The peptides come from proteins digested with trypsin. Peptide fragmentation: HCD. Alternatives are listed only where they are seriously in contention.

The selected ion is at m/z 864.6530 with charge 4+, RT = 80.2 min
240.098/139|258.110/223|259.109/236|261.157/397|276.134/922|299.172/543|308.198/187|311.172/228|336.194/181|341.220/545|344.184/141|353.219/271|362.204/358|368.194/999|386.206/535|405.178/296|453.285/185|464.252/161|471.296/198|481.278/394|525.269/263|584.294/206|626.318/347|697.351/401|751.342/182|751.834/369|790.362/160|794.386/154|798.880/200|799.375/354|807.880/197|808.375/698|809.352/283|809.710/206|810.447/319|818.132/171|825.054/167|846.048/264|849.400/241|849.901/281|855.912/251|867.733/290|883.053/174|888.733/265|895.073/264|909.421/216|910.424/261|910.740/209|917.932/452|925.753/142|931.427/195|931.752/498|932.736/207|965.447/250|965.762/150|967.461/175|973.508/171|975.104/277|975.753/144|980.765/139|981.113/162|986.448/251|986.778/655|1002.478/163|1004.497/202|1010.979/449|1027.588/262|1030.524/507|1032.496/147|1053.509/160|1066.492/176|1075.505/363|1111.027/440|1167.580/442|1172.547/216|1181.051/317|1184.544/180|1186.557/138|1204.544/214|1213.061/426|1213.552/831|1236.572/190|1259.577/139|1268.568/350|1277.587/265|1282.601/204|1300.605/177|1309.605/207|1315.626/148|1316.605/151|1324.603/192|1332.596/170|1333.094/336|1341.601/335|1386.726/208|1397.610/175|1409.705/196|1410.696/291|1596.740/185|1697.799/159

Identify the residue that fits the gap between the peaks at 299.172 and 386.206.
A difference of 87.034 is observed; it matches serine (S), residue mass 87.032.

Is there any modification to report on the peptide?
Yes, it carries oxidation on M11.

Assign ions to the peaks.
261.157,y2 +NK
362.204,y3 +T
525.269,y4 +Y
626.318,y5 +T
697.351,y6 +A
810.447,y7 +L
973.508,y8 +Y
1030.524,y9 +G
1167.580,y10 +H
584.294,y10^2
1282.601,y11 +D
1596.740,y13 +WQ
798.880,y13^2
1697.799,y14 +T
849.400,y14^2
917.932,y15^2 +H
967.461,y16^2 +V
1010.979,y17^2 +S
1075.505,y18^2 +E
1111.027,y19^2 +A
1184.544,y20^2 +M[+15.9949]
1213.061,y21^2 +G
1341.601,y23^2 +EQ
986.448,y25^3 +FQ
299.172,b3 +GLQ
386.206,b4 +S
1213.552,b21^2
790.362,y13-17^2
909.421,y15-17^2
1002.478,y17-17^2
1066.492,y18-18^2
1181.051,y21-64^2
1268.568,y22-17^2
1309.605,y23-64^2
1332.596,y23-18^2
1333.094,y23-17^2
368.194,b4-18
481.278,b5-18
1204.544,b21-18^2
240.098,internal-QE-18
258.110,internal-QE
276.134,internal-FQ
405.178,internal-FQE
799.375,y13^2+i
849.901,y14^2+i
986.778,y25^3+i

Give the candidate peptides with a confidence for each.
GLQSIFQEQGM[+15.9949]AESVHTWQDHGYLATYTNK
Confidence: confident
Runners-up: none in contention

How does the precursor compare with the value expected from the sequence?
m/z (calc) = 864.6545; error = -1.7 ppm.

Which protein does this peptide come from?
Spermine synthase (SMS, P52788), residues 25 to 54.

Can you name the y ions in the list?
y2, y3, y4, y5, y6, y7, y8, y9, y10, y11, y13, y14, y15, y16, y17, y18, y19, y20, y21, y23 and y25.

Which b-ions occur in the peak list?
b3, b4 and b21.